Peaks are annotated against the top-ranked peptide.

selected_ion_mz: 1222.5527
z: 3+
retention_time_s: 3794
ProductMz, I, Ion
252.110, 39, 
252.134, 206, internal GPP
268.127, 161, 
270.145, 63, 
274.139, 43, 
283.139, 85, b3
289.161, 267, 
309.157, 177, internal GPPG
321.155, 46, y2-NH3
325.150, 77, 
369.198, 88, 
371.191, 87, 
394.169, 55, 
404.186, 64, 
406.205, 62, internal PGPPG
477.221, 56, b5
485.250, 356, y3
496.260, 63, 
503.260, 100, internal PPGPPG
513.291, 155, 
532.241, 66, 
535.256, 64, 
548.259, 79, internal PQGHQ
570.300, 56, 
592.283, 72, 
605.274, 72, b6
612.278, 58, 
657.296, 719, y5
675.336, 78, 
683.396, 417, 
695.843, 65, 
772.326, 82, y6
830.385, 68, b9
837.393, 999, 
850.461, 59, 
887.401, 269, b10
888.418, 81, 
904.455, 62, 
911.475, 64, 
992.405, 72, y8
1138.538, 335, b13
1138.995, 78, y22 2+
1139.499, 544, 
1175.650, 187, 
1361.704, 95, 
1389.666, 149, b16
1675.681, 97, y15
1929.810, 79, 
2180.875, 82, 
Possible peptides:
1. GPQGHQGPAGPPGPPGPPGPPGVSGGGYDFGYDGDFYR - strong
Chemical formula: C166H225N45O51
Precursor mass error: -0.9 ppm
Share of listed intensity explained: 42%
Bonds covered: 12 of 37
Protein match: Collagen alpha-2(I) chain (COL1A2, P08123)
Taxon: Homo sapiens
Precursor neutral mass: 3664.636 Da

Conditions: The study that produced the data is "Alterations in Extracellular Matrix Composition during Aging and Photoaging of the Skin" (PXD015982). Material from Homo sapiens was analysed. Recorded for this sample: material: skin, hip; extract: insoluble ECM fraction (CNBr digest). Protein cleavage by trypsin. Instrument = LTQ Orbitrap Velos.